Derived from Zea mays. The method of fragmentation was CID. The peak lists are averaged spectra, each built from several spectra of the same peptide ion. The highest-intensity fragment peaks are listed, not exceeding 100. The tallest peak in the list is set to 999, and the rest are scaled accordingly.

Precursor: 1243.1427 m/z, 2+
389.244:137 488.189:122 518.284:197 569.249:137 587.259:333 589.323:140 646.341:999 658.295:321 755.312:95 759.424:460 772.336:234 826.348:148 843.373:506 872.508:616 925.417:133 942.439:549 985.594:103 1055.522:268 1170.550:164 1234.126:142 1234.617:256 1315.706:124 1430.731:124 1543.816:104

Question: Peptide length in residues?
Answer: 25 amino acid residues.

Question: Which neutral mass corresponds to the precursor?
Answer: From (m/z − 1.00728) × 2 we get 2484.271 Da.

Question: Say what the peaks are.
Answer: 389.24 y3; 488.19 b5; 518.28 y4; 569.25 b6-H2O; 587.26 b6; 589.32 y5; 646.34 y6; 658.30 b7; 755.31 b8-NH3; 759.42 y7; 772.34 b8; 826.35 b9-NH3; 843.37 b9; 872.51 y8; 925.42 b10-NH3; 942.44 b10; 985.59 y9; 1055.52 b11; 1170.55 b12; 1234.13 prec-H2O++; 1234.62 prec-NH3++; 1315.71 y13; 1430.73 y14; 1543.82 y15

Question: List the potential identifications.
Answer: AEATDVANAVLDGTDGILLGAETLR
Assignment confidence: high

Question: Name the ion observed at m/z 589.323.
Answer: At m/z 589.323 the ion is y5, which denotes the last 5 residues (AETLR), charge 1+.